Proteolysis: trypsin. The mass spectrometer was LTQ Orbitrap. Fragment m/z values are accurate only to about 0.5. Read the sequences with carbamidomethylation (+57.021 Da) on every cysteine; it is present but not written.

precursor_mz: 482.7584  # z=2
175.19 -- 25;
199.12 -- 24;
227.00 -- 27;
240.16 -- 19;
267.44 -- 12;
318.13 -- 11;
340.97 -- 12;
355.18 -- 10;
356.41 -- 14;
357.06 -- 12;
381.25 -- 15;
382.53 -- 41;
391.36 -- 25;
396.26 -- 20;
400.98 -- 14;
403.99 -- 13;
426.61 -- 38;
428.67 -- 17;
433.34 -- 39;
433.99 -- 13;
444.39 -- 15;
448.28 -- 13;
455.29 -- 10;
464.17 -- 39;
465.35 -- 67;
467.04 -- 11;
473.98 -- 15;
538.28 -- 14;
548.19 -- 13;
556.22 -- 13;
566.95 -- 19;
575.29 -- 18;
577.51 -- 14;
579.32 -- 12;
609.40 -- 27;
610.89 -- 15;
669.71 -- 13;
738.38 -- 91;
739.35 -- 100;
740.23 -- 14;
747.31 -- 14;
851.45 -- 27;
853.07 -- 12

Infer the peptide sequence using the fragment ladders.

The precursor is at m/z 482.7584, its charge is 2+, and its neutral mass is 963.502 Da.

y series read C-terminus first; origin at water plus a proton (19.018):
y1 175.19: +156.17 = R
y3 391.36: +216.17 = possibly D + T, or E + S (order not shown)
y4 538.28: +146.92 = F
y5 609.40: +71.12 = A
y6 738.38: +128.98 = E
y7 851.45: +113.07 = L/I
Remaining mass between the last y ion and MH+: 113.06 = L/I

Result: LLEAF{216.17}R, incomplete where a mass is shown. L stands for leucine or isoleucine, which have the same mass.

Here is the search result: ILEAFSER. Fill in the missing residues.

SE weighs 216.075, for the gap of 216.17.
Its calculated mass is 963.503 Da, and the precursor gives 963.502.

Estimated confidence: 99%
Marked peaks: 738.38 is y6, 426.61 is y7++, 609.40 is y5, 851.45 is y7, 391.36 is y3, 175.19 is y1, 473.98 is precursor-H2O++, 356.41 is b3, 538.28 is y4